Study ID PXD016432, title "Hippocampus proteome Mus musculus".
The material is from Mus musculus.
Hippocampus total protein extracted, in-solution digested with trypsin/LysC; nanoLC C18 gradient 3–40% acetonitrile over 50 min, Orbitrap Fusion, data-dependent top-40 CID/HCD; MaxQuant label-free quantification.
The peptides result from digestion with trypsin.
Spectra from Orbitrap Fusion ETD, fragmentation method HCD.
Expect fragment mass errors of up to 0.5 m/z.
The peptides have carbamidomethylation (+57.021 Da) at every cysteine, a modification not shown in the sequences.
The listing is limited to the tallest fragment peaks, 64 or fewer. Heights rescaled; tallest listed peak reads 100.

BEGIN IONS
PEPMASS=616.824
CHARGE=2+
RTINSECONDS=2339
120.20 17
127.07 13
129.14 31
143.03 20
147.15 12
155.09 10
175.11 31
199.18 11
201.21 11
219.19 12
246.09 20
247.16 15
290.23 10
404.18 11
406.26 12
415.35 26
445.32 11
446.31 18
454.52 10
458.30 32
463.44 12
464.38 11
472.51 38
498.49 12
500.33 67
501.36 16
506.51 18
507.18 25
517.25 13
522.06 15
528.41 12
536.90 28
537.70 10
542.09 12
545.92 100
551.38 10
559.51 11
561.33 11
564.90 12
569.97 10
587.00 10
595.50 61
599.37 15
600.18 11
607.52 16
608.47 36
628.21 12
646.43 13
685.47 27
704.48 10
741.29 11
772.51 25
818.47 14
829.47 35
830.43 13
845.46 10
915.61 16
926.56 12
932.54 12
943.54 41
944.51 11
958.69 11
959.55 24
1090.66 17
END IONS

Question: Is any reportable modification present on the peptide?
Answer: Yes, the peptide carries carbamylation on the N-terminus.

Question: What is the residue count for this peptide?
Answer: A total of 11 residues.

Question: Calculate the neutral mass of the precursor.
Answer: The calculation (m/z − 1.00728) × 2 returns 1231.633 Da.

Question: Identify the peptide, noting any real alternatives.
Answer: (carb)-VFNGSGKPIDR [high]

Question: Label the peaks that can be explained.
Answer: F immonium 120.20; b1 143.03; y1 175.11; y2 or b2 290.23; b3 404.18; y8++ 415.35; y9++ or b9++ 472.51; y4 500.33; y4 iso1 501.36; y10++ 545.92; y6 685.47; y7 772.51; y8 829.47; b9-NH3 or y9-NH3 926.56; y9 943.54; y9 iso1 944.51; y10 1090.66

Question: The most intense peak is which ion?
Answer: m/z: 545.92 | Ion: y10++ | Description: the last 10 residues (FNGSGKPIDR), charge 2+

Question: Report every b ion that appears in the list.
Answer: b1 and b3.

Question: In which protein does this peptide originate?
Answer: V-type proton ATPase subunit B, brain isoform (Atp6v1b2, P62814), residues 131 to 141.

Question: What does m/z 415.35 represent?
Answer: The signal at m/z 415.35 corresponds to y8++, namely the last 8 residues (GSGKPIDR), charge 2+.